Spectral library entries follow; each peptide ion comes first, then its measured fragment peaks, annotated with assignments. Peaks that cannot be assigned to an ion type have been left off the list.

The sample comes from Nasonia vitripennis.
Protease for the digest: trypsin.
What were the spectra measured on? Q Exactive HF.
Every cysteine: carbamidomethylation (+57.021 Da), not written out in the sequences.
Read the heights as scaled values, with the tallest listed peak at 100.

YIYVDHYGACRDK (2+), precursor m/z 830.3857
129.1020 31 y1-H2O
136.0752 61 immonium Y
147.1121 8 y1
249.1590 81 a2
277.1536 81 b2
378.1637 22 int. YVD
440.2150 40 b3
503.7297 12 y8++
561.2352 9 y9++
578.2625 10 y4
610.7767 21 y10++
654.3034 14 b5
692.3055 100 y11++
706.3309 47 y6
748.8445 10 y12++
757.3197 8 b12++
821.3833 23 prec-H2O++
869.3868 50 y7
1006.4501 74 y8
1121.4803 61 y9
1220.5406 23 y10
1242.5032 8 b10
1383.6030 46 y11
Estimated confidence: confident, 99%